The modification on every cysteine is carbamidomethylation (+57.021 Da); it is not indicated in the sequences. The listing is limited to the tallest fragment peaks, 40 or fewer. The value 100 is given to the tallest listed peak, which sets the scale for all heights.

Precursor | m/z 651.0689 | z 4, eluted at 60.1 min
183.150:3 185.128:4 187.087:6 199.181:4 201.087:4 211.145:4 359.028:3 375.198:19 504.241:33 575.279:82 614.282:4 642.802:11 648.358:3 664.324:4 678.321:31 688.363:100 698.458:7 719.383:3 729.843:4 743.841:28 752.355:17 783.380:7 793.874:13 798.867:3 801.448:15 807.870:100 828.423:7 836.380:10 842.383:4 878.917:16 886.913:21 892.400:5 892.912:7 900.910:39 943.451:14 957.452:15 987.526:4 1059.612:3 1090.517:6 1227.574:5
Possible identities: {"LRDQTVN(+0.98)DFHGAMQWLLAEAER": "probable, 90%"}
Modified residues: deamidation on N7
Chemical formula: C113H173N33O36S
Calculated mass: 2600.2442 Da
Error: +0.9 ppm
Intensity explained: 81%
Protein: DNA gyrase subunit B (gyrB, Q0KFR6)
Location: 748-769
Measured neutral mass: 2600.246 Da
Order taken from the database: L1-N7, A20-R22
Marked peaks: 375.198 -> y3; 504.241 -> y4; 575.279 -> y5; 688.363 -> y6; 801.448 -> y7; 987.526 -> y8; 828.423 -> b7; 943.451 -> b8; 1090.517 -> b9; 1227.574 -> b10; 642.802 -> b11++; 678.321 -> b12++; 743.841 -> b13++; 807.870 -> b14++; 900.910 -> b15++; 957.452 -> b16++; 878.917 -> y15-NH3++; 798.867 -> b14-H2O++; 892.400 -> b15-NH3++; 185.128 -> LA internal; 201.087 -> AE internal

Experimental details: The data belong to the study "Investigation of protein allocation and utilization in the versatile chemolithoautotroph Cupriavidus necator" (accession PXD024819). The biological material was derived from Cupriavidus necator H16. The sample: strain: H16 (DSM 428); genome: GCA_000009285.2; material: whole cells; setting: chemostat steady state; medium: minimal medium, ammonium limitation (fructose carbon source); dilution rate: 0.25 per hour. Digestion was done with trypsin. Fragment spectra were generated by HCD and measured on Q Exactive HF.